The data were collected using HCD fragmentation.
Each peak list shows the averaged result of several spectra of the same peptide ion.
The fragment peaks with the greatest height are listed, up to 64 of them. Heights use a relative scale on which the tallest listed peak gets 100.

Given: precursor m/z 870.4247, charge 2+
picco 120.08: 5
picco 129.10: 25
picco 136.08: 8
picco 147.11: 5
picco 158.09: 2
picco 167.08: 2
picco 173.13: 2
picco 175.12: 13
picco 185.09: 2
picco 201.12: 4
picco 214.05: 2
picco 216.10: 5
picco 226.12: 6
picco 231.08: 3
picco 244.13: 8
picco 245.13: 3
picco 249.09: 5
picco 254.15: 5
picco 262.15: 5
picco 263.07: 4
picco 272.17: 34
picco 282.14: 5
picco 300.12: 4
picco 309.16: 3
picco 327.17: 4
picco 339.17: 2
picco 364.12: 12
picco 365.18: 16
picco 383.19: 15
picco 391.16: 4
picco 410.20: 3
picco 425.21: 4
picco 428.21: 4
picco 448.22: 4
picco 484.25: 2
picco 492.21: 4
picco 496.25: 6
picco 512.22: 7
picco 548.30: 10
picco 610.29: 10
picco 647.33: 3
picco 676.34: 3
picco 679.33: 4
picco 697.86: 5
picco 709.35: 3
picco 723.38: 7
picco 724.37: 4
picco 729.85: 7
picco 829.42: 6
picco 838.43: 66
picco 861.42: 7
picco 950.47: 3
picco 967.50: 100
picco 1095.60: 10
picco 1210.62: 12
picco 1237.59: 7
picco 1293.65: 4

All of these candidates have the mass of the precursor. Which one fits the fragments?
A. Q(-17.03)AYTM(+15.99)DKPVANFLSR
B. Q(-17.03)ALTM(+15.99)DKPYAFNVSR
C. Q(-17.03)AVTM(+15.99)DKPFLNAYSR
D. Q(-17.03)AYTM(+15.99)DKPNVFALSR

Answer: C

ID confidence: confident
Peak labels: y8 = 967.50; prec-CH4SO++ = 838.43; b4-H2O = 365.18; b4 = 383.19; y1 = 175.12; int(TM(+15.99)D) = 364.12; y10 = 1210.62; y5 = 610.29; y9++ = 548.30; y9 = 1095.60; Imm-Y = 136.08; int(DK) = 244.13; prec-H2O++ = 861.42; y6 = 723.38; y12++ = 729.85; b5-H2O = 512.22; y4 = 496.25; b3 = 282.14; y12-CH4SO++ = 697.86; Imm-F = 120.08; int(TM(+15.99)) = 249.09; y2 = 262.15; a3 = 254.15; y3 = 425.21; y11-CH4SO = 1293.65; int(M(+15.99)DK) = 391.16; int(TM(+15.99)DK) = 492.21; int(VT) = 201.12; y11++ = 679.33; int(M(+15.99)D) = 263.07; y6 isotope = 724.37; y8-NH3 = 950.47; b7-CH4SO = 709.35; y2-NH3 = 245.13; int(TM(+15.99)-H2O) = 231.08; y11-CH4SO++ = 647.33; y8++ = 484.25; int(VT-CO) = 173.13; y1-NH3 = 158.09